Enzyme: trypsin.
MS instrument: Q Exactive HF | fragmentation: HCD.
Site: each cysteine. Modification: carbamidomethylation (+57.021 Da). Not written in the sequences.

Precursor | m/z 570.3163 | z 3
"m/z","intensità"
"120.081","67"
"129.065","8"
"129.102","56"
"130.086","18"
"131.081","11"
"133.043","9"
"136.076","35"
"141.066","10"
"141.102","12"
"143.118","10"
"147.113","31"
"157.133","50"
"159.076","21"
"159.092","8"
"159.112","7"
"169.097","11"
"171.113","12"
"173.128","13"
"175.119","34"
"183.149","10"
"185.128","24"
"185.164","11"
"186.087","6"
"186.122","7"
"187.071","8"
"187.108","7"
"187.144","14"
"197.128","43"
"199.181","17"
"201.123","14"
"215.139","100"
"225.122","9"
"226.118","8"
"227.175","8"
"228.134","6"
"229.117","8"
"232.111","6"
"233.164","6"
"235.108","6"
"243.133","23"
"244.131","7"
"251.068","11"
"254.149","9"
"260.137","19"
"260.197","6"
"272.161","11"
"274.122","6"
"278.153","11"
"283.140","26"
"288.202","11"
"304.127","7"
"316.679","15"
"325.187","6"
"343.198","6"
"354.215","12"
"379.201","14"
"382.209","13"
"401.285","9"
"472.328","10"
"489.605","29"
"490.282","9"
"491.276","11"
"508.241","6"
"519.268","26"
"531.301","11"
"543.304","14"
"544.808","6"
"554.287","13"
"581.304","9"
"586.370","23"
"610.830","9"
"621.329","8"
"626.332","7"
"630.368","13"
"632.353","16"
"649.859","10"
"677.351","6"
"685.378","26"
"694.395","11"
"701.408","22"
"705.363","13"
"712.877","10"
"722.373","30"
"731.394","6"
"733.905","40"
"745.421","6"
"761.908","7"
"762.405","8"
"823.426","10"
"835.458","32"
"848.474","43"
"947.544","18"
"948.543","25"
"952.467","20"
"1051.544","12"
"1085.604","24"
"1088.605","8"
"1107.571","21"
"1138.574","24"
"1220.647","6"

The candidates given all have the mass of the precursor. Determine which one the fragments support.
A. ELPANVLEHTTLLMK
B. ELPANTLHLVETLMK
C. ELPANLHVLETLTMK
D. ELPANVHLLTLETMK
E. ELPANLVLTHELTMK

D
b and y ions matched in the spectrum: 8 for A, 9 for B, 9 for C, 16 for D and 10 for E.

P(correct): 0.99
Marked peaks: [(129.102, "y1-H2O"), (130.086, "y1-NH3"), (147.113, "y1"), (215.139, "a2"), (225.122, "b2-H2O"), (243.133, "b2"), (278.153, "y2"), (283.140, "int PAN"), (379.201, "y3"), (382.209, "int PANV"), (489.605, "y13+++"), (508.241, "y4"), (519.268, "int PANVH"), (543.304, "y9++"), (544.808, "b10++"), (621.329, "y5"), (632.353, "int PANVHL"), (649.859, "y11++"), (685.378, "y12++"), (722.373, "y6"), (733.905, "y13++"), (835.458, "y7"), (948.543, "y8"), (1085.604, "y9"), (1088.605, "b10")]
Another precursor seems to contribute: TGEGFLCVFAVNNKR [z=3] - b2 159.076, y1 175.119, y4 531.301, y5 630.368, y6 701.408, y7 848.474, y8 947.544, y9 1107.571